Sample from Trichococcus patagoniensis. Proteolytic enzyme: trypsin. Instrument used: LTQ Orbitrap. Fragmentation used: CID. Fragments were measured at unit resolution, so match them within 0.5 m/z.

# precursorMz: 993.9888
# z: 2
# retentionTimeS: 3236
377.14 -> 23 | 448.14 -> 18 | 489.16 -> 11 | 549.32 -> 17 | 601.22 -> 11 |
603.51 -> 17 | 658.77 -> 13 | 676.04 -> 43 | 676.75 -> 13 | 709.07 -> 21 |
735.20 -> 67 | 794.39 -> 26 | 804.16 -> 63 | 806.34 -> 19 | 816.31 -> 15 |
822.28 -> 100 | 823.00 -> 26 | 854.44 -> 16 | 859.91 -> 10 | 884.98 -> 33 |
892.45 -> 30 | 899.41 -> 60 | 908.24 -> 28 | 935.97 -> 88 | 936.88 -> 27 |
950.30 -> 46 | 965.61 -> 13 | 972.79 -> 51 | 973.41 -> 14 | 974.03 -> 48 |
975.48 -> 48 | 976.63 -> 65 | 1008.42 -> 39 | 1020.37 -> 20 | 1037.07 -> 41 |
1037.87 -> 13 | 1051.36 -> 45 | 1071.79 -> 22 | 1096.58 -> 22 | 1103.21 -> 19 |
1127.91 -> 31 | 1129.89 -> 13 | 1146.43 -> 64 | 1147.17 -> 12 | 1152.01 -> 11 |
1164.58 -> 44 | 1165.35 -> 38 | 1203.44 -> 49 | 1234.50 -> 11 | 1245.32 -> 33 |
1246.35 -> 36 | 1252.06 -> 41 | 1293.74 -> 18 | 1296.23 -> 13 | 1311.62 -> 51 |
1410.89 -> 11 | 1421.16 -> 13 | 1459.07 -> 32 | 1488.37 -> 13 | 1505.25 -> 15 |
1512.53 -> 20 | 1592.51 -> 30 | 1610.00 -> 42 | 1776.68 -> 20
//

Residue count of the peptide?
18 residues long.

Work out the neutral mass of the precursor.
That works out to 1985.963 Da: (m/z − 1.00728) × 2.

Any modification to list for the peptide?
No, none to report.

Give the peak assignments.
377.14 is y_3, 448.14 is y_4, 549.32 is y_5, 735.20 is y_7, 822.28 is y_8, 950.30 is y_9, 1051.36 is y_10, 1164.58 is y_11, 1311.62 is y_12, 859.91 is y_15^2+, 965.61 is y_17^2+, 676.04 is b_6, 806.34 is b_7-NH3, 1020.37 is b_9-NH3, 1234.50 is b_11-H2O, 908.24 is y_16^2+ or a_8

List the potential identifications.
{"GNPFFIFLTQSGETADSR": "secure"}

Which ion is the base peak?
For m/z 822.28, the assignment is y_8: the last 8 residues (SGETADSR), charge 1+.

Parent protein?
Glutamine--fructose-6-phosphate aminotransferase [isomerizing] (glmS, A0A2T5INW7), residues 339 to 356.